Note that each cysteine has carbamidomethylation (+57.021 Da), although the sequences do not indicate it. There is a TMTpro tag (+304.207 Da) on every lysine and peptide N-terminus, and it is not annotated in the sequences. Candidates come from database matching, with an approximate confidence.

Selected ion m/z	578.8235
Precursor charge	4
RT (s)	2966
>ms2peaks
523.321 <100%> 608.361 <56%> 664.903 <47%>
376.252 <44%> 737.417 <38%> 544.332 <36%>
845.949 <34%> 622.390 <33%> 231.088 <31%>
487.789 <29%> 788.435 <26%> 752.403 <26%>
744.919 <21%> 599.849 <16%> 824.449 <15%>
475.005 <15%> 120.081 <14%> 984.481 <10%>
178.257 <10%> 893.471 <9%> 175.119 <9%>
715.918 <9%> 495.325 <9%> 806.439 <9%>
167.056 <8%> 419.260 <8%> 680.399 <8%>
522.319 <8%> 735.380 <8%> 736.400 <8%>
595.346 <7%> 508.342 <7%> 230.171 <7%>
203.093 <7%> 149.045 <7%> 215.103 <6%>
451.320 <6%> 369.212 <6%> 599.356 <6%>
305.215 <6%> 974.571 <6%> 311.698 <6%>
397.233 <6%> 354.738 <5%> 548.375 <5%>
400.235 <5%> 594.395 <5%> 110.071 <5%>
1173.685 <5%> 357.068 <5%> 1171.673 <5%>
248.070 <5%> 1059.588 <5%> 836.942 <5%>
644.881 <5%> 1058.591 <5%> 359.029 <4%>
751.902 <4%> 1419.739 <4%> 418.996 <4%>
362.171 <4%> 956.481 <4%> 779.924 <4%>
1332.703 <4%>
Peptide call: AFVDSCLQLHETKR
P(correct): 99%
Runners-up: none
Mods: only the fixed ones; Precursor error: +1.9 ppm; Cleavages seen: 12 of 13; Protein: Long-chain specific acyl-CoA dehydrogenase, mitochondrial (Acadl, P51174); Position in protein: 346-359
Marked peaks: 110.071 -> imm. H | 120.081 -> imm. F | 175.119 -> y1 | 215.103 -> int(VD) | 248.070 -> int(SC) | 305.215 -> intact tag | 354.738 -> y3^2 | 362.171 -> int(FVD) | 376.252 -> b1 | 419.260 -> y4^2 | 487.789 -> y5^2 | 495.325 -> a2 | 523.321 -> b2 | 544.332 -> y6^2 | 594.395 -> a3 | 599.356 -> y7-H2O^2 | 599.849 -> y7-NH3^2 | 608.361 -> y7^2 | 622.390 -> b3 | 664.903 -> y8^2 | 736.400 -> y9-NH3^2 | 737.417 -> b4 | 744.919 -> y9^2 | 779.924 -> y10-NH3^2 | 788.435 -> y10^2 | 806.439 -> b5-H2O | 824.449 -> b5 | 836.942 -> y11-H2O^2 | 845.949 -> y11^2 | 956.481 -> a6 | 974.571 -> y5 | 984.481 -> b6

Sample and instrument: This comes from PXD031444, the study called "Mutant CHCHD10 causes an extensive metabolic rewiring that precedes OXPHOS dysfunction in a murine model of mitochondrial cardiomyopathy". This one is from Mus musculus. The sample: material: heart. The peptides result from digestion with trypsin. The instrument in this experiment was Orbitrap Fusion Lumos; ions were fragmented by HCD.